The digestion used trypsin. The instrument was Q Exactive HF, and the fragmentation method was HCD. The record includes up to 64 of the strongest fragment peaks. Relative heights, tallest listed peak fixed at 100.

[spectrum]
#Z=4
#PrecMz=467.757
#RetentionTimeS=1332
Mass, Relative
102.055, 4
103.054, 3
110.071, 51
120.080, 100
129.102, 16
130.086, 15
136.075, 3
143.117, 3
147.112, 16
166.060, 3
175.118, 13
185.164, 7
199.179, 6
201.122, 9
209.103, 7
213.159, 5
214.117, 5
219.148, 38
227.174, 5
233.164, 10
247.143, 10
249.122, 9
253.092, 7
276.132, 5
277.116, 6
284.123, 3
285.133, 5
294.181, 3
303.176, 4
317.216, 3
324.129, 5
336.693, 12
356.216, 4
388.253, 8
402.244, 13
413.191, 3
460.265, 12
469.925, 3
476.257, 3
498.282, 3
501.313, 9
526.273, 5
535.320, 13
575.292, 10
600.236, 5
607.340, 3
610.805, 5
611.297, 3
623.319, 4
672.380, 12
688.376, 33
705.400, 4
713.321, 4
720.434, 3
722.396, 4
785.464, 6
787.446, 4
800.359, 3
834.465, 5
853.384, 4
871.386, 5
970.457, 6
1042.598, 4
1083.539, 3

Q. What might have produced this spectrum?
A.
1. IFEAHDISAVIHFAGLK | almost certain, 99%

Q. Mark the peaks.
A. 120.08 [imm F] | 110.07 [imm H] | 147.11 [y1] | 129.10 [y1-H2O] | 130.09 [y1-NH3] | 535.32 [y5] | 672.38 [y6] | 336.69 [y6^2] | 233.16 [a2] | 201.12 [int(IS)] | 249.12 [int(FE-CO)] | 388.25 [y4] | 209.10 [int(AH)] | 253.09 [int(HD)] | 185.16 [int(VI-CO)] | 785.46 [y7] | 277.12 [int(FE)] | 213.16 [int(VI)] | 324.13 [int(AHD)] | 285.13 [int(HF)] | 276.13 [int(FAG)] | 102.06 [imm E] | 713.32 [b6] | 1042.60 [y10] | 317.22 [y3] | 469.93 [y13^3] | 413.19 [int(HFAG)] | 1083.54 [b10]

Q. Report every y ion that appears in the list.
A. y1, y3, y4, y5, y6, y7, y10 and y13.

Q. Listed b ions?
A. b6 and b10.

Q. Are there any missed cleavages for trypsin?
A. None present.